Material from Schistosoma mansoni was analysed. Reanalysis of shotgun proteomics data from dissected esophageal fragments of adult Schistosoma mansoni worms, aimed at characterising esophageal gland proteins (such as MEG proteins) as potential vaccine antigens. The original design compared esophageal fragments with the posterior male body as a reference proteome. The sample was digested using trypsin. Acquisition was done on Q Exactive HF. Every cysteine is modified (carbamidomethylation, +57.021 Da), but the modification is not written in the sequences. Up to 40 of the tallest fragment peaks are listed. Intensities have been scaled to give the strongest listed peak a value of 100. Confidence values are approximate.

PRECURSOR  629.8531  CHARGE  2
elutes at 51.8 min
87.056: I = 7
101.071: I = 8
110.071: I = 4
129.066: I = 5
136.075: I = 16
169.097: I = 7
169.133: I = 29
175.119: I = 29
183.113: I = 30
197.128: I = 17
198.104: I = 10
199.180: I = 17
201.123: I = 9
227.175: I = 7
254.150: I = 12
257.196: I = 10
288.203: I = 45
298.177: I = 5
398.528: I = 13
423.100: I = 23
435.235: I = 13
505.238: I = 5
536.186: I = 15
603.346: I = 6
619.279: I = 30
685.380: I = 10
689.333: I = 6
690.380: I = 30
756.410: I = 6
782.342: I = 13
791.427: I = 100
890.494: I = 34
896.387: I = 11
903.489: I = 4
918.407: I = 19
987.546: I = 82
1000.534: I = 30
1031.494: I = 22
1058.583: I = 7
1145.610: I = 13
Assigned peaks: 175.119 [y(1)+]; 288.203 [y(2)+]; 603.346 [y(5)+]; 690.380 [y(6)+]; 791.427 [y(7)+]; 890.494 [y(8)+]; 987.546 [y(9)+]; 1058.583 [y(10)+]; 1145.610 [y(11)+]; 201.123 [b(2)+]; 183.113 [b(2)-H2O+]; 254.150 [b(3)-H2O+]; 169.097 [int. AP]; 169.133 [int. PV-CO]; 197.128 [int. PV]; 298.177 [int. PVT]
Potential peptides:
1) ISAPVTSLSDLR, 99%
PTMs: none
Formula: C54H95N15O19
Calculated monoisotopic mass: 1257.6929 Da
Backbone bonds with an ion: 9 of 11
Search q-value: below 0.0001
Protein: Vacuolar protein sorting-associated protein 35 (A0A3Q0KT62)
Residues: 593-604
Species: Schistosoma mansoni
Observed mass: 1257.692 Da
Stretches of unproven order: L8-D10
Probably co-isolated: CDM[+15.9949]LLNLNNYNQSDR (3+), giving 423.100 [b(3)+]; 505.238 [y(4)+]; 536.186 [b(4)+]; 619.279 [y(5)+]; 782.342 [y(6)+]; 896.387 [y(7)+]